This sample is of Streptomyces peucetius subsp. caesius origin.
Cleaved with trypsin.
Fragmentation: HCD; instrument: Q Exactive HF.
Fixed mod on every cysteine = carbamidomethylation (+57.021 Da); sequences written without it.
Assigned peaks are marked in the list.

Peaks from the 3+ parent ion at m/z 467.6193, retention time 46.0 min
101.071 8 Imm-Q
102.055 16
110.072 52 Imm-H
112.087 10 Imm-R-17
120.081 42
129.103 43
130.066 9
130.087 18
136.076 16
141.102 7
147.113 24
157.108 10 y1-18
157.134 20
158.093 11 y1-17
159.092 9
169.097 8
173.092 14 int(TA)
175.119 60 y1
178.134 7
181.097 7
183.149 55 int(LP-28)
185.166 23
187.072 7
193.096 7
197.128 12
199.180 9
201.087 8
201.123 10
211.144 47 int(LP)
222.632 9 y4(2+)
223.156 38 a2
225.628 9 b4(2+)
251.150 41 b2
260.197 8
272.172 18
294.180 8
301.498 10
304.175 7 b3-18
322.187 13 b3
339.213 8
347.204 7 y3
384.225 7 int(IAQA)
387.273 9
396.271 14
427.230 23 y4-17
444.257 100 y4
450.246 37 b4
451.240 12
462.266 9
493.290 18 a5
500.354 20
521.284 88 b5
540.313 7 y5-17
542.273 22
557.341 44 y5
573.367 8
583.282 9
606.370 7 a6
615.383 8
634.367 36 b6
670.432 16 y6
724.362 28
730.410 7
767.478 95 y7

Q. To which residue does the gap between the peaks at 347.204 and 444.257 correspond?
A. Here the gap is 97.053, a match for proline (P) with its residue mass of 97.053.

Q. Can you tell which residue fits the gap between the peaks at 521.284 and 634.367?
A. The spacing comes out at 113.083. That corresponds to leucine or isoleucine (L/I), residue mass 113.084.

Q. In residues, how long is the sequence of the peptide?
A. A total of 13 residues.

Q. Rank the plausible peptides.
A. HIAQALPLLPTAR (confident)

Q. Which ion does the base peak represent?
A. m/z 444.257 is labelled y4, which refers to the last 4 residues (PTAR), charge 1+.